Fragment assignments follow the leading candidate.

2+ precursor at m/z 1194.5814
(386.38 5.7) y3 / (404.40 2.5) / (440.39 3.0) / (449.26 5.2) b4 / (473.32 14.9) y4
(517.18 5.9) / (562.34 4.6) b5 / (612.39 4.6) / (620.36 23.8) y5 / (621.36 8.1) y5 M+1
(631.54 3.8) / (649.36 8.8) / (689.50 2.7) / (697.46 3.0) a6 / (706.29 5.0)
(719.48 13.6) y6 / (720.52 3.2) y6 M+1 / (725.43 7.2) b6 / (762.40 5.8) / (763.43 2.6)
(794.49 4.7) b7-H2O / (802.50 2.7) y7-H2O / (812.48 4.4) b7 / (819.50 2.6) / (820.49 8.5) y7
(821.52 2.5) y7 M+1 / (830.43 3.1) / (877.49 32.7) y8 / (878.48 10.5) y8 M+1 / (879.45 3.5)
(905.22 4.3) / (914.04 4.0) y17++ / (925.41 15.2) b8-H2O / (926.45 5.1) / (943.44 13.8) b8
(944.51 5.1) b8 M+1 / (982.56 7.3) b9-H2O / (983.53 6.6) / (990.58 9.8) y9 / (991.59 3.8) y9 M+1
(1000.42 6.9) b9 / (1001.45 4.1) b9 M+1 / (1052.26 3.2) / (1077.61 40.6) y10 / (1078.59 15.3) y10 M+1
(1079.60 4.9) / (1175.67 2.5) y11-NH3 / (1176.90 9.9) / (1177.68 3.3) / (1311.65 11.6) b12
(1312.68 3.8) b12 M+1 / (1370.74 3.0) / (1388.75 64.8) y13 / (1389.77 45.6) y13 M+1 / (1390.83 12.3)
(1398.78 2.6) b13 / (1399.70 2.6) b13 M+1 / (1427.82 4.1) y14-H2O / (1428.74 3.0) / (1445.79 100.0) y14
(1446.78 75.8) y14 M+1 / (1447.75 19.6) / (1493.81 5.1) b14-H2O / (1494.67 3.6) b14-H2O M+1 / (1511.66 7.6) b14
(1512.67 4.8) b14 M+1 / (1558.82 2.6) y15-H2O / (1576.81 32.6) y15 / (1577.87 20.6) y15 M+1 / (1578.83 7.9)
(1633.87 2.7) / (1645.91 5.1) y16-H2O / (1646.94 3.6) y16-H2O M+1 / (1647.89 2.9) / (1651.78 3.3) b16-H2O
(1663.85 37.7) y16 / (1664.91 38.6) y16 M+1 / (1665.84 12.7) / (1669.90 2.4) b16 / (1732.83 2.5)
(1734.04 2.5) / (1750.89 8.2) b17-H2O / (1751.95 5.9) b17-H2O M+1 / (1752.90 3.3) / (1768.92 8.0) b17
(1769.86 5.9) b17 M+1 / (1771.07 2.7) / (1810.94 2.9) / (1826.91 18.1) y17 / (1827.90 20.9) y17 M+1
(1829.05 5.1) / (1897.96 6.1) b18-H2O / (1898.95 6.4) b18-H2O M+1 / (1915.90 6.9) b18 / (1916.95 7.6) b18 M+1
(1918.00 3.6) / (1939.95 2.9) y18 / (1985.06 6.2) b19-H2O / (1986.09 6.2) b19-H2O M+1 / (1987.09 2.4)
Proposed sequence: IGDYLYSMGPVDSLGTVFSPNR
Assignment confidence: 99%
PTMs: none | Molecular formula: C107H162N26O34S | Theoretical neutral mass: 2387.1467 Da | Mass error: +0.6 ppm | Explained intensity: 83% | Stretches of unproven order: I1-Y4, P10-D12, P20-R22

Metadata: Species listed for the study: Bathymodiolus thermophilus and Bathymodiolus azoricus. Experimental condition: material: gill tissue. Proteolysis was carried out with trypsin. Fragment tolerance: 0.5 m/z.